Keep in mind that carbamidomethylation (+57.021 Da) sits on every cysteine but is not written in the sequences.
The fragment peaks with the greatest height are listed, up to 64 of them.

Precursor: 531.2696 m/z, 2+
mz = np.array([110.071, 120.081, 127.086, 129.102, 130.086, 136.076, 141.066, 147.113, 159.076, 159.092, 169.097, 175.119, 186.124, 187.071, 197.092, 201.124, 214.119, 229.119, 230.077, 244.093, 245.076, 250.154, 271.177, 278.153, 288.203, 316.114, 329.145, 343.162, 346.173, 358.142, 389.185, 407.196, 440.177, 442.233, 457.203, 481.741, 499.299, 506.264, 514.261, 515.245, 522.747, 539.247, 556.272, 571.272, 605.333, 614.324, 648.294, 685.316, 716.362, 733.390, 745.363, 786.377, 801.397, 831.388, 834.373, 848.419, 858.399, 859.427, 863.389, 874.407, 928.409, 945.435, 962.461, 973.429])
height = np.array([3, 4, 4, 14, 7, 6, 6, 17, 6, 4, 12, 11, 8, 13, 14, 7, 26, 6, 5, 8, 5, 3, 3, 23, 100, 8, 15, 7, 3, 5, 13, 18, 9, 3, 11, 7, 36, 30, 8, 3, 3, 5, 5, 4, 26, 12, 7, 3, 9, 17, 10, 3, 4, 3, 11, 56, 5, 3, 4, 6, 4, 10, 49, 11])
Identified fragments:
147.113: y1
278.153: y2
407.196: y3
506.264: y4
605.333: y5
733.390: y6
848.419: y7
962.461: y8
214.119: b2
329.145: b3
457.203: b4
556.272: b5
129.102: y1-H2O
130.086: y1-NH3
389.185: y3-H2O
716.362: y6-NH3
831.388: y7-NH3
945.435: y8-NH3
197.092: b2-NH3
440.177: b4-NH3
539.247: b5-NH3
186.124: a2
201.124: int VE-CO
229.119: int VE
230.077: int ND
244.093: int DQ
343.162: int DQV
Putative peptide: VNDQVVEMK (prob. 99%)
Modifications: none | Error: +2.2 ppm | Explained intensity: 55% | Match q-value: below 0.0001 | Observed mass: 1060.525 Da | Stretches of unproven order: none

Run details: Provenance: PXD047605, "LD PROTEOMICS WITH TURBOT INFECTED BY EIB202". Source species: Scophthalmus maximus. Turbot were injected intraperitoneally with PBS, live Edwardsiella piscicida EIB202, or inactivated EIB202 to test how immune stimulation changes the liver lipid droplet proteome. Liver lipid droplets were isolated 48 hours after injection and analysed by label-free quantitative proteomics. Experimental condition: material: liver lipid droplets; time: 48 hours post-injection; treatment: PBS injection (control). Digestion of the proteins employed trypsin. Fragmentation was carried out by HCD, with Q Exactive HF as the instrument.